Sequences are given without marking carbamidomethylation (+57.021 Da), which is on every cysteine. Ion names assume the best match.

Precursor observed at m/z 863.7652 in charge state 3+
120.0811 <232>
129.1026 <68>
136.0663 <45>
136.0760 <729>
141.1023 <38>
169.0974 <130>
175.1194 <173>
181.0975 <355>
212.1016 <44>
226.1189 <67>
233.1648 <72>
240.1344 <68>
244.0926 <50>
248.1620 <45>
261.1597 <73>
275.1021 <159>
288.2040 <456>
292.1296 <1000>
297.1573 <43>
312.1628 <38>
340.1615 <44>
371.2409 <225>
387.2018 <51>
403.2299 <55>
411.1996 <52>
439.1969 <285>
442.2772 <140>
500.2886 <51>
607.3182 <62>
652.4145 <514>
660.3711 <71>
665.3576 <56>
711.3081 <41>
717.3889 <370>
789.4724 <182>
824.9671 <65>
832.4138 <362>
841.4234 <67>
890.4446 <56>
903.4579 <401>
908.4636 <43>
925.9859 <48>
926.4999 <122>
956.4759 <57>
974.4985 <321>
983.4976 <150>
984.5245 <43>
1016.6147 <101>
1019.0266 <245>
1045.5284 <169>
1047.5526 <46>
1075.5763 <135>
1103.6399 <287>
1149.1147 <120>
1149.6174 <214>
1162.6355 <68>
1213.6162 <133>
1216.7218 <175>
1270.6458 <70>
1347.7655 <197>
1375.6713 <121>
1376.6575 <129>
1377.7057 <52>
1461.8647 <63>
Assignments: {"y1 +R": 175.1194, "y3 +PV": 371.2409, "y4 +A": 442.2772, "y6 +PL": 652.4145, "y7 +H": 789.4724, "y9 +LN": 1016.6147, "y10 +S": 1103.6399, "y11 +L": 1216.7218, "y12 +M": 1347.7655, "y15^2 +TSL": 824.9671, "y17^2 +SD": 925.9859, "y18^2 +D": 983.4976, "y19^2 +A": 1019.0266, "y20^2 +L": 1075.5763, "y21^2 +F": 1149.1147, "b2 +YQ": 292.1296, "b3 +F": 439.1969, "y9-NH3^2": 500.2886, "y18-H2O^2": 974.4985, "b2-NH3": 275.1021, "a3": 411.1996, "internal-AP-CO": 141.1023, "internal-AP": 169.0974, "internal-FL-CO": 233.1648, "internal-FL": 261.1597, "immonium F": 120.0811, "immonium Y": 136.0760, "y21^2+i": 1149.6174}
Possible peptides:
1. YQFLADSDTSLMLSLNHPLAPVR with an M+1 precursor (probable, 90%)
Modified residues: none; Intensity explained: 60%; Order taken from the database: Y1-Q2, S7-D8, T9-L11, L15-N16, P18-L19, P21-V22

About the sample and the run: The sample was prepared from Homo sapiens. The protease used was trypsin. Note that fragmentation was by HCD.